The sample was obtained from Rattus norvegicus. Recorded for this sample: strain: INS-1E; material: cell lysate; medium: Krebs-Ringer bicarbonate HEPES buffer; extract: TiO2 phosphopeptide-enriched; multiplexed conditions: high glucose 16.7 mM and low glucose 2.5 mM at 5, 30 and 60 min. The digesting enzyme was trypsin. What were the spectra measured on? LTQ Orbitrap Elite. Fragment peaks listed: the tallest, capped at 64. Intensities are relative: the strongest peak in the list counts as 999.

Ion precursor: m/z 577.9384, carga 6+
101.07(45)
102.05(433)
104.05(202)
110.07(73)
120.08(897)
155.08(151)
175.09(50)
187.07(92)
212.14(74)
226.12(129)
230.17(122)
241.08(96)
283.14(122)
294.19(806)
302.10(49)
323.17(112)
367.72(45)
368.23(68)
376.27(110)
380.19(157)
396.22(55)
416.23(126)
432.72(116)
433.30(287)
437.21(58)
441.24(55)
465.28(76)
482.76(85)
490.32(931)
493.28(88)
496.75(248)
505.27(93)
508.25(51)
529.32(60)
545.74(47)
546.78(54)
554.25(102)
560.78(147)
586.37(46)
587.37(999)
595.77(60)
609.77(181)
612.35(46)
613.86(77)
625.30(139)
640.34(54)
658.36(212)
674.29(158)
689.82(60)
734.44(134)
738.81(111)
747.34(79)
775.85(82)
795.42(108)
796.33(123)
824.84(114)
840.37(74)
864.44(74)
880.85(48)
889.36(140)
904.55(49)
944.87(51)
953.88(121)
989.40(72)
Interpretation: [+229.1629]-GELEHS[+79.9663]QQEEDGEEAMAGPPQGLFPGGK[+229.1629]
Posterior probability: 0.99
Mass error: +0.4 ppm
Matched intensity: 90%
Protein match: Chromogranin-A (Chga, P10354)
Residues: 307-334
Organism: Rattus norvegicus
Explained peaks: 101.07 (Q immonium), 102.05 (E immonium), 104.05 (M immonium), 110.07 (H immonium), 120.08 (F immonium), 155.08 (int. GP), 187.07 (int. GE), 226.12 (int. PQ), 230.17 (intact tag), 283.14 (int. PQG), 294.19 (y4 2+), 302.10 (int. EDG), 323.17 (int. PPQ), 367.72 (y5 2+), 376.27 (y1), 380.19 (int. LEH), 396.22 (int. PQGL), 416.23 (b2), 432.72 (b6-H3PO4 2+), 433.30 (y2), 490.32 (y3), 493.28 (int. PPQGL), 496.75 (b7-H3PO4 2+), 529.32 (b3), 545.74 (b7 2+), 560.78 (b8-H3PO4 2+), 587.37 (y4), 609.77 (b8 2+), 613.86 (y10 2+), 625.30 (b9-H3PO4 2+), 640.34 (b4-H2O), 658.36 (b4), 674.29 (b9 2+), 689.82 (b10-H3PO4 2+), 734.44 (y5), 738.81 (b10 2+), 747.34 (b11-H3PO4 2+), 775.85 (b12-H3PO4 2+), 795.42 (b5), 796.33 (b11 2+), 824.84 (b12 2+), 840.37 (b13-H3PO4 2+), 864.44 (b6-H3PO4), 880.85 (b13-NH3 2+), 889.36 (b13 2+), 904.55 (y7), 944.87 (b14-H2O 2+), 953.88 (b14 2+), 989.40 (b15 2+)